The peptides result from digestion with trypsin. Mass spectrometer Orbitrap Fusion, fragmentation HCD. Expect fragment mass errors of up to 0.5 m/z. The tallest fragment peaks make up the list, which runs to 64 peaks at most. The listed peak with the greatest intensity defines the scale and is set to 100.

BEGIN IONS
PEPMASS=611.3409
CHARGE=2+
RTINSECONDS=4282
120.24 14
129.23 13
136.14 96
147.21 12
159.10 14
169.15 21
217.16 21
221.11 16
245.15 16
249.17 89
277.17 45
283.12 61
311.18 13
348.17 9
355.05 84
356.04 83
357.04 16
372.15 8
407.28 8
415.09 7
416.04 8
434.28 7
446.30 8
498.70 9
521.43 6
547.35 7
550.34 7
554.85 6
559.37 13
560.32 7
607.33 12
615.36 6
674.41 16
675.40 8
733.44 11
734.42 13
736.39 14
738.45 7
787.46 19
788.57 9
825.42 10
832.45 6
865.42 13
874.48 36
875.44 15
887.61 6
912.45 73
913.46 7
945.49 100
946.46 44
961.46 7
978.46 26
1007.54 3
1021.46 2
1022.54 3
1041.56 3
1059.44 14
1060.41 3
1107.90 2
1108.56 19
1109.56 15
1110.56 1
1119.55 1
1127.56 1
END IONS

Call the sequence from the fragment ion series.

The 2+ precursor at m/z 611.3409 corresponds to a neutral mass of 1220.667 Da.

The y ladder begins at 19.018 (water plus a proton) and is read from the C-terminus:
y1 147.21: +128.19 = K/Q
y 446.30: +299.09 = a gap that may be L/I + W (this step gives no order)
y 559.37: +113.07 = L/I
y 674.41: +115.04 = D
y 787.46: +113.05 = L/I
y 874.48: +87.02 = S
y 945.49: +71.01 = A
y 1108.56: +163.07 = Y
Spacing between the final y ion and MH+: 113.11 = L/I

b series, read from the N-terminus, beginning at a proton (1.007):
b2 277.17: +276.16 = a gap that may be E + F, or E + M(+15.99), or L/I + Y (this step gives no order)
b3 348.17: +71.00 = A

These steps get as far as LYASLDL{299.09}(K/Q), leaving the gaps open. Each L may be isoleucine.

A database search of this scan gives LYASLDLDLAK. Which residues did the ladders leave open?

The gap of 299.09 is DLA, calculated 299.148.
Peptide mass: 1220.665 Da (calculated).

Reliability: 99%
Marked peaks: 147.21: y1, 446.30: y4, 559.37: y5, 674.41: y6, 787.46: y7, 874.48: y8, 945.49: y9, 1108.56: y10, 554.85: y10 2+, 277.17: b2, 348.17: b3, 249.17: a2, 407.28: a4, 136.14: imm Y, 675.40: y6 iso1, 788.57: y7 iso1, 875.44: y8 iso1, 946.46: y9 iso1, 1109.56: y10 iso1